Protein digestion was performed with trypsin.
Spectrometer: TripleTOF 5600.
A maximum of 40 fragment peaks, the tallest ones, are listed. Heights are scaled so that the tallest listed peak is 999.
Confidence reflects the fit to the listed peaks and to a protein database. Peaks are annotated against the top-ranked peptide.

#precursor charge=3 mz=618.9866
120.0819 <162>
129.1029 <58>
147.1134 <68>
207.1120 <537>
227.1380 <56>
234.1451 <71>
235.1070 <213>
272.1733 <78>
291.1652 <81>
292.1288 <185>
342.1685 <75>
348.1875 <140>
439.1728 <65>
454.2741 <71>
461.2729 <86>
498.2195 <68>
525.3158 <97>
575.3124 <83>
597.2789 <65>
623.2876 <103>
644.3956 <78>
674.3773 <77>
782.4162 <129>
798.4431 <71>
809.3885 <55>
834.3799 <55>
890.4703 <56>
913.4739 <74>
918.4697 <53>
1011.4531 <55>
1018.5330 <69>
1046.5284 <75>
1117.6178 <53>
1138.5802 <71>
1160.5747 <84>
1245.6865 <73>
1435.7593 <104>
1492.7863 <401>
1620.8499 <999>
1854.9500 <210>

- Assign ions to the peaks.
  [(147.1134, "y1"), (234.1451, "y2"), (291.1652, "y3"), (348.1875, "y4"), (461.2729, "y5"), (575.3124, "y6"), (674.3773, "y7"), (1117.6178, "y11"), (1435.7593, "y15"), (1492.7863, "y16"), (782.4162, "y17^2+"), (1620.8499, "y18"), (235.1070, "b2"), (292.1288, "b3"), (129.1029, "y1-H2O"), (207.1120, "a2"), (1854.9500, "p"), (120.0819, "immonium F")]

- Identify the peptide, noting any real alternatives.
  SFGAGGGFGSRSLVNLGGSK
Match confidence: 99%

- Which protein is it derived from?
  Keratin, type II cytoskeletal 1 (KRT1, P04264, Homo sapiens), residues 55 to 74.

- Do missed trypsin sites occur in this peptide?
  1 in total, after R11.

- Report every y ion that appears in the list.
  y1, y2, y3, y4, y5, y6, y7, y11, y15, y16, y17 and y18.